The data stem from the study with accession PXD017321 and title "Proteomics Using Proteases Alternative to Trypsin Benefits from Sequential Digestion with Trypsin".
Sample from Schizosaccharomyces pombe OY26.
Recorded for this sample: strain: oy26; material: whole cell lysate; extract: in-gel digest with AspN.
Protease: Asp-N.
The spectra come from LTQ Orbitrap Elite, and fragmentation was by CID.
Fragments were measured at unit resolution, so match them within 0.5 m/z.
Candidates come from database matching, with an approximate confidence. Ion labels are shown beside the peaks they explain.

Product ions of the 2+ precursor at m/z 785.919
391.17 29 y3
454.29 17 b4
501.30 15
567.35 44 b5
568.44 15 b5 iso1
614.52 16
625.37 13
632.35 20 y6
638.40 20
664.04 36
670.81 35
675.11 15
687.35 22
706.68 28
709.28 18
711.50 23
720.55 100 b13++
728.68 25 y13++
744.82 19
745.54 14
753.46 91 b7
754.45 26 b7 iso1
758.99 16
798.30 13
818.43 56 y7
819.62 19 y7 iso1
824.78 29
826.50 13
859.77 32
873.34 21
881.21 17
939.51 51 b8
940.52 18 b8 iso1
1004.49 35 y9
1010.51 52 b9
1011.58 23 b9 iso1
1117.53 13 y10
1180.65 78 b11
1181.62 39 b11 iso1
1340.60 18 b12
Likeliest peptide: DPKILGEWAGLC[Carbamidomethyl]VL
Match confidence: almost certain, 99%
Other possibilities: none close
Chemical formula: C72H115N17O20S; Monoisotopic mass: 1569.8225 Da; Backbone bonds with an ion: 9 of 13; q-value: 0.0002; Protein's organism: Schizosaccharomyces pombe